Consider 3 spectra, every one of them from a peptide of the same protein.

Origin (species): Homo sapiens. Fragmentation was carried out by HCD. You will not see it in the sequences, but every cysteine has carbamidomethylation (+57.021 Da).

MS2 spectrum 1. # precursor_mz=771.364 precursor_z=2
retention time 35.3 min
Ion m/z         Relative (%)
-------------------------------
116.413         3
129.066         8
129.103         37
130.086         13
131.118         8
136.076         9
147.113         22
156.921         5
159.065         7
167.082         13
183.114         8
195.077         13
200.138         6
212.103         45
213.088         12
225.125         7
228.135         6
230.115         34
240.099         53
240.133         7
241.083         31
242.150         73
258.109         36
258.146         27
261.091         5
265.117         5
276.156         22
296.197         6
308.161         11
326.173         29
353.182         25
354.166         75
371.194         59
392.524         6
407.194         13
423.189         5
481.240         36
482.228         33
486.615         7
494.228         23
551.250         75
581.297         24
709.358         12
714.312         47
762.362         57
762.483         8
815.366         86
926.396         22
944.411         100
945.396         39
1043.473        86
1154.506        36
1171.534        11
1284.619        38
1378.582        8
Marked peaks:
147.113,y(1) +K
276.156,y(2) +E
407.194,y(3) +M
494.228,y(4) +S
551.250,y(5) +G
714.312,y(6) +Y
815.366,y(7) +T
944.411,y(8) +E
1043.473,y(9) +V
1171.534,y(10) +Q
1284.619,y(11) +L
258.109,b(2) +QE
371.194,b(3) +L
129.103,y(1)-H2O
130.086,y(1)-NH3
258.146,y(2)-H2O
926.396,y(8)-H2O
1154.506,y(10)-NH3
240.099,b(2)-H2O
241.083,b(2)-NH3
353.182,b(3)-H2O
354.166,b(3)-NH3
481.240,b(4)-H2O
482.228,b(4)-NH3
581.297,b(5)-NH3
709.358,b(6)-H2O
1378.582,b(12)-NH3
230.115,a(2)
762.362,prec-H2O^2
200.138,int. QV-CO
228.135,int. QV
242.150,int. LQ
261.091,int. ME
265.117,int. TY
136.076,immonium Y
Candidates:
1) QELQVETYGSMEK, 99%

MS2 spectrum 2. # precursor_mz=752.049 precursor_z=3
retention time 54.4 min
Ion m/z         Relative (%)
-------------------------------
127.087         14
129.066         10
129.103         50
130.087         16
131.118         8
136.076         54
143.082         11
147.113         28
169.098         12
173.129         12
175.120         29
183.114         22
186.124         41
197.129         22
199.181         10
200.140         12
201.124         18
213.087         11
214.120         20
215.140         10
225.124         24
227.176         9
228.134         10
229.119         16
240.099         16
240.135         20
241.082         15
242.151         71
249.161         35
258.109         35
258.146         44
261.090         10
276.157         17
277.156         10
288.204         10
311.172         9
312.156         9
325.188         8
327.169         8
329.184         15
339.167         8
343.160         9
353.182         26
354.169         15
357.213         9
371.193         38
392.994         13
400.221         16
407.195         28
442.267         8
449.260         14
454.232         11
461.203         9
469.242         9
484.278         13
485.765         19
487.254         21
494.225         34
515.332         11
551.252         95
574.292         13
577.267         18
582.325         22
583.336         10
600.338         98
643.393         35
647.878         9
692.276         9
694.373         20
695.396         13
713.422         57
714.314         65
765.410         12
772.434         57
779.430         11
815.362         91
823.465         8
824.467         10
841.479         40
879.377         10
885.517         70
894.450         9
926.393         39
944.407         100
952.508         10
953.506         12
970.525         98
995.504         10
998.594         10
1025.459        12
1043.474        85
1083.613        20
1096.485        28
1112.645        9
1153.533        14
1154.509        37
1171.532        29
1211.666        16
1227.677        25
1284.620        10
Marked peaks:
147.113,y(1) +K
276.157,y(2) +E
407.195,y(3) +M
494.225,y(4) +S
551.252,y(5) +G
714.314,y(6) +Y
815.362,y(7) +T
944.407,y(8) +E
1043.474,y(9) +V
1171.532,y(10) +Q
1284.620,y(11) +L
258.146,b(2) +KE
329.184,b(3) +A
400.221,b(4) +A
487.254,b(5) +S
600.338,b(6) +I
713.422,b(7) +L
357.213,b(7)^2
841.479,b(8) +Q
970.525,b(9) +E
485.765,b(9)^2
1083.613,b(10) +L
1211.666,b(11) +Q
129.103,y(1)-H2O
130.087,y(1)-NH3
926.393,y(8)-H2O
1025.459,y(9)-H2O
1153.533,y(10)-H2O
1154.509,y(10)-NH3
577.267,y(10)-H2O^2
240.135,b(2)-H2O
311.172,b(3)-H2O
312.156,b(3)-NH3
469.242,b(5)-H2O
582.325,b(6)-H2O
823.465,b(8)-H2O
952.508,b(9)-H2O
953.506,b(9)-NH3
143.082,int. AA
173.129,int. SI-CO
183.114,int. SI-H2O
199.181,int. IL-CO
200.140,int. QV-CO
201.124,int. SI
227.176,int. IL
228.134,int. QV
229.119,int. VE
240.099,int. QE-H2O
242.151,int. LQ
258.109,int. QE
261.090,int. ME
353.182,int. LQE-H2O
371.193,int. LQE
442.267,int. SILQ
484.278,int. ILQE
136.076,immonium Y
Candidates:
1) KEAASILQELQVETYGSMEK, 99%

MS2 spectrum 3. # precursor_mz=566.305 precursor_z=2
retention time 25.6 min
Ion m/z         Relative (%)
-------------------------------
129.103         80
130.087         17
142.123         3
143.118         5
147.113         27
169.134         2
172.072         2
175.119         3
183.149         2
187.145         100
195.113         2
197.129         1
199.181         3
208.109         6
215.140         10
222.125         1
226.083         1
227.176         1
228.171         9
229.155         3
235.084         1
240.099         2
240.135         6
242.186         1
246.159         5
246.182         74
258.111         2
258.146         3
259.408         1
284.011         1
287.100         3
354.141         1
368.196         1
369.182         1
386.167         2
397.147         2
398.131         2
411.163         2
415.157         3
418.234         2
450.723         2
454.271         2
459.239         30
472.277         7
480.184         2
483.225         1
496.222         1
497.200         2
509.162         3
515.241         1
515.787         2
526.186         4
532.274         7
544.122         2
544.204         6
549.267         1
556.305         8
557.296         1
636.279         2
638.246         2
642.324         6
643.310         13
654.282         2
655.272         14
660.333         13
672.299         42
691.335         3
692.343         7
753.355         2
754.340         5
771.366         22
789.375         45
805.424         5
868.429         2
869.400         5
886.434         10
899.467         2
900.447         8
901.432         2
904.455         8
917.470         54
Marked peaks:
147.113,y(1) +K
246.182,y(2) +V
418.234,y(4) +GD
532.274,y(5) +N
660.333,y(6) +Q
789.375,y(7) +E
917.470,y(8) +K
459.239,y(8)^2
515.787,y(9)^2 +I
215.140,b(2) +TI
472.277,b(4) +KE
886.434,b(8)
129.103,y(1)-H2O
130.087,y(1)-NH3
228.171,y(2)-H2O
229.155,y(2)-NH3
642.324,y(6)-H2O
643.310,y(6)-NH3
771.366,y(7)-H2O
899.467,y(8)-H2O
900.447,y(8)-NH3
450.723,y(8)-NH3^2
197.129,b(2)-H2O
454.271,b(4)-H2O
869.400,b(8)-NH3
187.145,a(2)
557.296,prec-H2O^2
172.072,int. NG
240.099,int. EQ-H2O
240.135,int. KE-H2O
242.186,int. IK
258.111,int. EQ
258.146,int. KE
287.100,int. NGD
386.167,int. NGDV
415.157,int. QNGD
Candidates:
1) TIKEQNGDVK, 99%

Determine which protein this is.
26S proteasome non-ATPase regulatory subunit 12 (PSMD12, O00232).

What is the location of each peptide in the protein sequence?
TIKEQNGDVK (151-160), KEAASILQELQVETYGSMEK (160-179), QELQVETYGSMEK (167-179).

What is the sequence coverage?
They account for 29 of the protein's 456 residues (6%).